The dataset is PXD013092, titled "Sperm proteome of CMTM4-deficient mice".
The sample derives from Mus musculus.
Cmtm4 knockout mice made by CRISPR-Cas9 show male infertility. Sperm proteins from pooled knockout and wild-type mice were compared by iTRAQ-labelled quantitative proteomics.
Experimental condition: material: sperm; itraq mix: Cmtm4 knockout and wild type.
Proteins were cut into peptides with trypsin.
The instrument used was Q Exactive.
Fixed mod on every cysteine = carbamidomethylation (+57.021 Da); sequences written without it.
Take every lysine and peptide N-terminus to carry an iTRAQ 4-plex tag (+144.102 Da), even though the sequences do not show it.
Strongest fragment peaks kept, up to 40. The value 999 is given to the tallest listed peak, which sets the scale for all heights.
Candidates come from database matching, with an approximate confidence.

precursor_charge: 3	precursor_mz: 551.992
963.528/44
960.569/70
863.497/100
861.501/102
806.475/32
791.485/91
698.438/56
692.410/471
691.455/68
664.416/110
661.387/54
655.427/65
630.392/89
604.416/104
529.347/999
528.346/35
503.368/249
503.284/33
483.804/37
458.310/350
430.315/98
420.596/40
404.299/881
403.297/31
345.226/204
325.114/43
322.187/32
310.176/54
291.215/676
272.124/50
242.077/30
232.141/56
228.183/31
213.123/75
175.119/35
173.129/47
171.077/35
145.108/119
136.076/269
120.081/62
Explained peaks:
136.076	Imm-Y
145.108	intact tag
232.141	b1
272.124	internal VGD
291.215	y1
345.226	b2
404.299	y2
430.315	a3
458.310	b3
503.368	y3
529.347	b4
604.416	y4
664.416	a5
692.410	b5
791.485	b6
806.475	y6
863.497	y7
963.528	b8
Possible sequences: {"SLIAYVGDSTVLK": 0.99}
Formula: C70[13C]6H128N16[15N]2O22
Theoretical neutral mass: 1652.9593 Da
Backbone bonds with an ion: 12 of 12
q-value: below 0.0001
Species: Mus musculus
Order not shown by the fragments: none